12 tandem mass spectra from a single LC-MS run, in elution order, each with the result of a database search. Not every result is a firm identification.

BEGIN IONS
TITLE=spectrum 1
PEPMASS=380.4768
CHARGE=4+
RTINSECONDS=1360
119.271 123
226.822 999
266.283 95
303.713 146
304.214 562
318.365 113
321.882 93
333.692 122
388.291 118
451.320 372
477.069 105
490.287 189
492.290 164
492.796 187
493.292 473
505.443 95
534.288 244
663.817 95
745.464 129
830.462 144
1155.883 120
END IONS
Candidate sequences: not identified
Measured neutral mass: 1517.878 Da

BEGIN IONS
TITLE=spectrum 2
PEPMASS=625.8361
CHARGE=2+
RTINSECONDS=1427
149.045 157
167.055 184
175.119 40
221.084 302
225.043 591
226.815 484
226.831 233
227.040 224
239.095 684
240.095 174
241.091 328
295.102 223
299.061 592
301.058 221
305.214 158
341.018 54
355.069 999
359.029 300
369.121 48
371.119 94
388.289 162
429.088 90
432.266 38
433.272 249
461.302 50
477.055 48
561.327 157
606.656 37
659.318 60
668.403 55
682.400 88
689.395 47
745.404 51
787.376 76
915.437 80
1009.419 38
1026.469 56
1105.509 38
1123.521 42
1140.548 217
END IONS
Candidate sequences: no confident match
Measured neutral mass: 1249.658 Da
Part of the spectrum fits: (tmtpro)-QQQNQK(tmtpro)PQQQQNQNR (4+, m/z 626.59): 175.12 [y1]; 659.32 [y5]; 689.40 [b3]; 787.38 [y6]; 915.44 [y7]; 1140.55 [y9]

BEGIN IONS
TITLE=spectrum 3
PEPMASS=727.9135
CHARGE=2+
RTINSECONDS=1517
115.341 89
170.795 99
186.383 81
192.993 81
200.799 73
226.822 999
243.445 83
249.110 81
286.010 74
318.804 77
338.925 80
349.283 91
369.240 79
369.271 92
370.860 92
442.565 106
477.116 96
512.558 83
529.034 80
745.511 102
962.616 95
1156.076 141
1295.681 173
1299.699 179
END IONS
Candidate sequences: none found
Measured neutral mass: 1453.812 Da

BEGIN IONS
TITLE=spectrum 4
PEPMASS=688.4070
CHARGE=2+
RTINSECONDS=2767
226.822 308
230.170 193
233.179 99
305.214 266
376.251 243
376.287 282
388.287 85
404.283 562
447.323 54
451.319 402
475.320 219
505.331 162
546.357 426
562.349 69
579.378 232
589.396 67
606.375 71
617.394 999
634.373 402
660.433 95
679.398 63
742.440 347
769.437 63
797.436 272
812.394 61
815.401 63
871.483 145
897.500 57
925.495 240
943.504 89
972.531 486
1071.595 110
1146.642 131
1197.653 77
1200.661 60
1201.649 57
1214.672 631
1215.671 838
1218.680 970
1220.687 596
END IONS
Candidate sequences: not identified
Measured neutral mass: 1374.799 Da

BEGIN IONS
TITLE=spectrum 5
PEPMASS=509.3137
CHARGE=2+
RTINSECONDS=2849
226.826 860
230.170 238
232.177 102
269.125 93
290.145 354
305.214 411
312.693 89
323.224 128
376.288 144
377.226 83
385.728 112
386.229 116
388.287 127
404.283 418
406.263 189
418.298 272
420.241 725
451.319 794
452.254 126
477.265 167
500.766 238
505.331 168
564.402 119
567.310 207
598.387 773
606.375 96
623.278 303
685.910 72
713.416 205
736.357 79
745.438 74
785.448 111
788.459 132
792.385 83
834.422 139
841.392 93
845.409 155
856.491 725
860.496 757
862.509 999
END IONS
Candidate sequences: no confident match
Measured neutral mass: 1016.613 Da

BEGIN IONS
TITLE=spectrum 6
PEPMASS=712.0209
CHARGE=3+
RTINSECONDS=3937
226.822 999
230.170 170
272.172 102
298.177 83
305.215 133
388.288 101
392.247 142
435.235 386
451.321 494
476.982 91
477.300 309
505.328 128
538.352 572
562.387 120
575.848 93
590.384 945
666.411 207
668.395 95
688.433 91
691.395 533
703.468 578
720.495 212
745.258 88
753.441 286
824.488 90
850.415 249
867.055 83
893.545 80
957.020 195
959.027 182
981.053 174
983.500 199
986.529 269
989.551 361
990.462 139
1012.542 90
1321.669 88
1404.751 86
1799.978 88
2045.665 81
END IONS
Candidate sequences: unknown
Measured neutral mass: 2133.041 Da

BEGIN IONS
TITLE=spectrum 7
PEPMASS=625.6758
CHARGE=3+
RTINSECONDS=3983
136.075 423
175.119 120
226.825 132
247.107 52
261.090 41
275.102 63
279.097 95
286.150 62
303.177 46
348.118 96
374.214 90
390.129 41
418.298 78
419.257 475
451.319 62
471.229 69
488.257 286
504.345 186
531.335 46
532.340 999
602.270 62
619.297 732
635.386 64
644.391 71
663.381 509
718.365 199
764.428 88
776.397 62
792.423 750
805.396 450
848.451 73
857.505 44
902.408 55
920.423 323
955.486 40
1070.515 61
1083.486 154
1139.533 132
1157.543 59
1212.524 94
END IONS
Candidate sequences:
#1 (tmtpro)-LPEVNLESSATPTGR - moderate, 65%
Measured neutral mass: 1874.006 Da
Fragment matches: 175.12 [y1]; 418.30 [b1]; 644.39 [b3]; 857.51 [b5]
Apparently also in the isolation window: (tmtpro)-NLMEYDSVMNAQR (3+, m/z 625.64): 303.18 [y2]; 374.21 [y3]; 488.26 [y4]; 532.34 [b2]; 619.30 [y5]; 663.38 [b3]; 718.37 [y6]; 792.42 [b4]; 805.40 [y7]; 920.42 [y8]; 955.49 [b5]; 1070.52 [b6]; 1083.49 [y9]; 1157.54 [b7]; 1212.52 [y10]

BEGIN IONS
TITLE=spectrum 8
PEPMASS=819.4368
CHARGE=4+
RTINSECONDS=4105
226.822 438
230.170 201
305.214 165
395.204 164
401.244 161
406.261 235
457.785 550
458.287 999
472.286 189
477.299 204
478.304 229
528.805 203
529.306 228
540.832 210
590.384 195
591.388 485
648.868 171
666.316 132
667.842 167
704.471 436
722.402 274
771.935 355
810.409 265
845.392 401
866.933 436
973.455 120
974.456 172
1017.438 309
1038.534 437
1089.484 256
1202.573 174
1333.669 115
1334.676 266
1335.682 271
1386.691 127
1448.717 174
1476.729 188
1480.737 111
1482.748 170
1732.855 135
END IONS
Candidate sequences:
#1 (tmtpro)-VK(tmtpro)EDESFVPAK(tmtpro)DGDYWYSAR - strong, 90%
Formula: C131[13C]21H227N29[15N]6O44
Measured neutral mass: 3273.718 Da
Fragment matches: 866.93 [y12 2+]; 845.39 [y6]; 771.94 [b8 2+]; 1017.44 [y8]; 722.40 [b7 2+]; 540.83 [b4 2+]; 648.87 [b6 2+]; 305.21 [whole tag]; 1732.86 [y12]

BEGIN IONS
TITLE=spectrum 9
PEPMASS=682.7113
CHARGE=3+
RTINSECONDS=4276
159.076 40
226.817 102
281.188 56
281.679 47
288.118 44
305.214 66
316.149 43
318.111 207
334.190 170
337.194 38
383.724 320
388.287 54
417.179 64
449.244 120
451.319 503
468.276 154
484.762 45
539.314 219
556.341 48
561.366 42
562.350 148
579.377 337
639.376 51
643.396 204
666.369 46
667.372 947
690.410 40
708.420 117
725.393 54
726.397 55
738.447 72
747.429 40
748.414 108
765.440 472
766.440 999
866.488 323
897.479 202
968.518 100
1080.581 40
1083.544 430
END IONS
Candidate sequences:
#1 (tmtpro)-YAQVMADVIGDQK(tmtpro) - very strong, 99%
Formula: C78[13C]14H150N18[15N]4O27S
Measured neutral mass: 2045.112 Da
Fragment matches: 766.44 [b4]; 667.37 [b3]; 451.32 [y1]; 1083.54 [b7]; 579.38 [y2]; 539.31 [b2]; 318.11 [internal-MAD]; 897.48 [b5]; 468.28 [b1]; 562.35 [y2-NH3]; 968.52 [b6]; 738.45 [a4]; 305.21 [whole tag]; 417.18 [internal-VMAD]; 639.38 [a3]; 281.68 [y2-NH3 2+]; 561.37 [y2-H2O]

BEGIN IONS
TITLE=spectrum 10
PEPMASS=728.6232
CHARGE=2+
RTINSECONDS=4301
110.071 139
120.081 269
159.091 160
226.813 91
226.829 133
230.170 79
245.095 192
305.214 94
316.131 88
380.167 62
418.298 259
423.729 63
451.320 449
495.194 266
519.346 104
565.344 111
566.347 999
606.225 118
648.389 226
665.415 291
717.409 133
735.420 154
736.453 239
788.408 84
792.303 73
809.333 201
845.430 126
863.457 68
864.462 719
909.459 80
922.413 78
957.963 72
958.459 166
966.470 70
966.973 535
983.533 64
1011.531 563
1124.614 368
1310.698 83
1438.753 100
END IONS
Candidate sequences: unidentified
Measured neutral mass: 1455.232 Da
Part of the spectrum fits: (tmtpro)-ITESEFLWQHNQDPM(ox)AVDK(tmtpro) (4+, m/z 728.87): 451.32 [y1]; 519.35 [b2]; 566.35 [y2]; 648.39 [b3]; 665.42 [y3]; 735.42 [b4]; 736.45 [y4]; 864.46 [b5]; 1011.53 [b6]; 1124.61 [b7]; 1310.70 [b8]; 1438.75 [b9]

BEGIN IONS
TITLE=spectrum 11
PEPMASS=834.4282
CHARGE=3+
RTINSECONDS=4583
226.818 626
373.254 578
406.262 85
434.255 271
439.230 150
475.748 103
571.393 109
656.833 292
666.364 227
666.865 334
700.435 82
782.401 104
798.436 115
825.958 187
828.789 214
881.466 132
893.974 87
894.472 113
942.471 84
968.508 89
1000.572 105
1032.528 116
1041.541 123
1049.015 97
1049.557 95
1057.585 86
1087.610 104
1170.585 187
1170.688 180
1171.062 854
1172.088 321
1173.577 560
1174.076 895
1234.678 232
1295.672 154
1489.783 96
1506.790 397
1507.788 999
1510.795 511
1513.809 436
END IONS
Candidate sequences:
#1 (tmtpro)-TAGTYYLDRDVINFETYR - strong, 90%
Formula: C107[13C]7H170N26[15N]2O35
Measured neutral mass: 2500.263 Da
Fragment matches: 656.83 [y10 2+]; 439.23 [y3]; 1041.54 [y8]; 798.44 [b5]; 894.47 [b13 2+ iso1]; 893.97 [b13 2+]; 406.26 [b1]; 942.47 [y7]
Apparently also in the isolation window: (tmtpro)-EFSNVSVIDVVR (2+, m/z 834.47): 373.25 [y3]; 700.44 [y6]; 782.40 [b4]; 881.47 [b5]; 968.51 [b6]; 1087.61 [y10]; 1234.68 [y11]

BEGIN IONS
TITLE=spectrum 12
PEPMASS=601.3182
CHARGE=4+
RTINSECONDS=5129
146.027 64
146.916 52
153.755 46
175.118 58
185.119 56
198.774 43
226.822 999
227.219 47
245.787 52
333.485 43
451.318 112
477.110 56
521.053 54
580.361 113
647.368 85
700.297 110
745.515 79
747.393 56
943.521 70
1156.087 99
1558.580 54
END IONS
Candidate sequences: unassigned
Measured neutral mass: 2401.244 Da

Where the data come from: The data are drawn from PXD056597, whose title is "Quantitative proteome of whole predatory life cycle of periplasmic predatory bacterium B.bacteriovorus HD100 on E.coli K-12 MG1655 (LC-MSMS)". The sample material stems from Bdellovibrio bacteriovorus HD100. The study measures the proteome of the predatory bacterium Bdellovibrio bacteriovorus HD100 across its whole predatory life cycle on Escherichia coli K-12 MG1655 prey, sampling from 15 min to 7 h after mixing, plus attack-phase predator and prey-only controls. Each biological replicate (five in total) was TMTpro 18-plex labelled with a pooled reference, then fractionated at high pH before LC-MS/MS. Sample details: strain: HD100 and K-12 MG1655; material: cell pellet; genotype: wild type; medium: Ca/HEPES buffer. Enzyme used for proteolysis: trypsin. Instrument = Orbitrap Fusion Lumos.